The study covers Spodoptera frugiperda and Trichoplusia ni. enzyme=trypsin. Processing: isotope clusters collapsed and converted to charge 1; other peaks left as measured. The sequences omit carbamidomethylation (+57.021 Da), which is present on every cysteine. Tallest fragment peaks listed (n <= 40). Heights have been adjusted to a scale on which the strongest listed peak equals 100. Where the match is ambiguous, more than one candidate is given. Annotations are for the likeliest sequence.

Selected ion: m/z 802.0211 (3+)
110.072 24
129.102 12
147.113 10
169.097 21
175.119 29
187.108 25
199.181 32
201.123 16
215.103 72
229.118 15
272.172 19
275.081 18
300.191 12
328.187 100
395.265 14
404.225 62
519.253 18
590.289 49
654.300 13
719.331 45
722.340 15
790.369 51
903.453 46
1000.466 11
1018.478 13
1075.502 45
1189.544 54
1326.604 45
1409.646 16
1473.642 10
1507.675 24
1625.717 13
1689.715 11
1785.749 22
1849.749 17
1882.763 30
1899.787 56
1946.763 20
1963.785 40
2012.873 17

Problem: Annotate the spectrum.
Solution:
328.187 → b3
215.103 → b2
404.225 → y3
1899.787 → y17-CH4SO
1189.544 → y11
790.369 → y7
590.289 → y5
903.453 → y8
1075.502 → y10
719.331 → y6
1326.604 → y12
1963.785 → y17
175.119 → y1
187.108 → a2
110.072 → immonium H
1785.749 → y16-CH4SO
1946.763 → y17-NH3
275.081 → internal NC
519.253 → y4
2012.873 → y18-CH4SO
1849.749 → y16
1409.646 → y13-CH4SO
201.123 → internal DL-CO
229.118 → internal DL
1018.478 → y9
1625.717 → y15-CH4SO
300.191 → a3
1000.466 → y9-H2O
1689.715 → y15
1473.642 → y13

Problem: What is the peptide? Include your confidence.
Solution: VDLINCSEM[Oxidation]HNGDLAEADQTR
Certainty: almost certain, 99%

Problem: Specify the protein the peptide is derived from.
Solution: Pericentriolar material 1 protein isoform X1 (LOC118263569, A0A9R0EFY6, Spodoptera frugiperda), residues 1710 to 1730 (not unique: other genes encoding it, 1).

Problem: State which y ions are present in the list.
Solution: y1, y3, y4, y5, y6, y7, y8, y9, y10, y11, y12, y13, y15, y16 and y17.